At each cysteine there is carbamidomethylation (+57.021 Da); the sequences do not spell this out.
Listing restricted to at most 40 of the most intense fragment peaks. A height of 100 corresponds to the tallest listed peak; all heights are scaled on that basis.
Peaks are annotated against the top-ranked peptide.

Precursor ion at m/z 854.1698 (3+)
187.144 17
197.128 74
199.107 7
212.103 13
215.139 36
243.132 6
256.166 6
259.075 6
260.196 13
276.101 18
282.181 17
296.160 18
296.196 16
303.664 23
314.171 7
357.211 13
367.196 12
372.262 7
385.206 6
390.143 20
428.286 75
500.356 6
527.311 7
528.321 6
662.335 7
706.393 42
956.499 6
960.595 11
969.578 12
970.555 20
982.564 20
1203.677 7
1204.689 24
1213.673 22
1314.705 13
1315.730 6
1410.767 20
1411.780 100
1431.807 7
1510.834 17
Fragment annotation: a(2) 215.139, b(2) 243.132, int(IAA) 256.166, int(PAL) 282.181, b(3)-H2O 296.160, b(3) 314.171, a(4) 357.211, b(4)-H2O 367.196, y(3) 372.262, b(4) 385.206, y(7)²⁺ 428.286, y(4) 500.356, y(17)²⁺ 982.564
Possible sequences:
1) EIAAIVPALEQETILNLLEKPKK, 90%
Modified residues: none | Formula: C117H202N28O35 | Error: -0.5 ppm | Backbone bonds with an ion: 7 of 22 | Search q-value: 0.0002 | Neutral mass: 2559.488 Da | Residues whose order the peaks leave open: E1-I2, I5-V6, P7-N16, L17-E19, P21-K23

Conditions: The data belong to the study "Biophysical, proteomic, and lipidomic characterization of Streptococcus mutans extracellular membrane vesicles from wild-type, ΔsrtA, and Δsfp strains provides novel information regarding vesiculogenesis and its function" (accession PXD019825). Sample species: Streptococcus mutans serotype C. Experimental condition: material: cytoplasmic membrane; medium: Terleckyj defined medium; genotype: wild type. Protein digestion was performed with trypsin. Measurements were performed with Q Exactive HF as the instrument.